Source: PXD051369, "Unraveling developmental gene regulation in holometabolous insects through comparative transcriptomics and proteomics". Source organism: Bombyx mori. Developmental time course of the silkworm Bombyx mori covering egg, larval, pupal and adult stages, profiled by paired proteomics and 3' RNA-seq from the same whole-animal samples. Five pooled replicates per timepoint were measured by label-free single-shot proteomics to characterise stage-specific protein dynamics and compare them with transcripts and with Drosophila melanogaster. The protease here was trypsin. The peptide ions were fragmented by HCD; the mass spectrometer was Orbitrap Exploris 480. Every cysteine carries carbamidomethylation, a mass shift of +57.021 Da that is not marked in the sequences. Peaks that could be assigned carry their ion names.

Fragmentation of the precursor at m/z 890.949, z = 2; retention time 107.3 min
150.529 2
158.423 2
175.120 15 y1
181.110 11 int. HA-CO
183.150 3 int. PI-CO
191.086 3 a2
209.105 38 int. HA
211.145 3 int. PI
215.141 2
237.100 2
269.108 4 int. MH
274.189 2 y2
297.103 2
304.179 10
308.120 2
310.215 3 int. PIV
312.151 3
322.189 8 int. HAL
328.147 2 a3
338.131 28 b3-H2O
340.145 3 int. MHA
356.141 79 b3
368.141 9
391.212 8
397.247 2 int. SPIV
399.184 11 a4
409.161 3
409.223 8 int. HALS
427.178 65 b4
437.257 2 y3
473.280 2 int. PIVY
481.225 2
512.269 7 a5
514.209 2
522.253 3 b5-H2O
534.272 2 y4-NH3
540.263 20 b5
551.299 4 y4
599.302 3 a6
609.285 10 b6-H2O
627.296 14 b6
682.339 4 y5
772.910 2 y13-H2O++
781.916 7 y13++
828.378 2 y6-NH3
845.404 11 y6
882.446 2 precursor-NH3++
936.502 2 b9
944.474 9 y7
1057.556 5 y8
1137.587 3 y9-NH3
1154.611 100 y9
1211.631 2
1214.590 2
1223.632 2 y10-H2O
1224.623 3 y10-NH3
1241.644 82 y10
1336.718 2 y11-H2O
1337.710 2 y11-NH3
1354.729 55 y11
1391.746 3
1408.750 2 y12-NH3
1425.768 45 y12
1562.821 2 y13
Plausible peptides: {"SMHALSPIVYMNYVR": 0.99}
Matched intensity: 93%
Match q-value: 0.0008
Protein's organism: Bombyx mori
Observed mass: 1779.883 Da
Residues the ladder does not order: S1-M2